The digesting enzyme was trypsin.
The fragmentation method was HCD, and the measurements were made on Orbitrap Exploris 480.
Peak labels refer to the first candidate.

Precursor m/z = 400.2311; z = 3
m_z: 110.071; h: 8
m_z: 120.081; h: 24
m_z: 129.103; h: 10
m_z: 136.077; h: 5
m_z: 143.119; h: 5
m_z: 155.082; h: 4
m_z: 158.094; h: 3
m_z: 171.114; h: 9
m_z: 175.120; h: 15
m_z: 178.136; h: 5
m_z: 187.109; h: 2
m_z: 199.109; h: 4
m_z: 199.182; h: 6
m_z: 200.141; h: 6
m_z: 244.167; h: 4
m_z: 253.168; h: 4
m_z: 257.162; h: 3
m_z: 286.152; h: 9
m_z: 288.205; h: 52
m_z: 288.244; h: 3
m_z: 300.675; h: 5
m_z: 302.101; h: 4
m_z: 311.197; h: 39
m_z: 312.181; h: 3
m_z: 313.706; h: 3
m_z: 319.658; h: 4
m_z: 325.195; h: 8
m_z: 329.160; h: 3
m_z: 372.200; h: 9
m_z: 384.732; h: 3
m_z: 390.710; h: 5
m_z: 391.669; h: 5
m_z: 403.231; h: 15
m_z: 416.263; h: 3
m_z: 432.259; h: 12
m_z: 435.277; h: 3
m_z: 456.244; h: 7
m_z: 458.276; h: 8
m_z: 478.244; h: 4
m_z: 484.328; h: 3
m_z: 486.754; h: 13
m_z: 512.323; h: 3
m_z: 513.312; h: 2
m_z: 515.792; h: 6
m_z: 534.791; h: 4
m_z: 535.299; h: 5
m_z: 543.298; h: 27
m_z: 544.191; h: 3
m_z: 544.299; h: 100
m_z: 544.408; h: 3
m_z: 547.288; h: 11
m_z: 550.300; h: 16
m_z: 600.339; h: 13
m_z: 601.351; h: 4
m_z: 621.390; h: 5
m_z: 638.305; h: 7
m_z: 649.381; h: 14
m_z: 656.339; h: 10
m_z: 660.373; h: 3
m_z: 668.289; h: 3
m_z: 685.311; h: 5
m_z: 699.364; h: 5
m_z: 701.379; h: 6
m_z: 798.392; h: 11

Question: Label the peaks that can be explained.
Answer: 288.205 y2; 543.298 y8²⁺; 120.081 immonium F; 550.300 y4; 175.120 y1; 403.231 y3; 649.381 b5; 486.754 y7²⁺; 798.392 y6-H2O; 110.071 immonium H; 325.195 b5²⁺; 456.244 b7²⁺; 199.182 a2; 621.390 a5; 534.791 y8-NH3²⁺; 478.244 y7-NH3²⁺; 512.323 b4; 484.328 a4; 158.094 y1-NH3

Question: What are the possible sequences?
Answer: LIREHFDLR
Confidence: 99%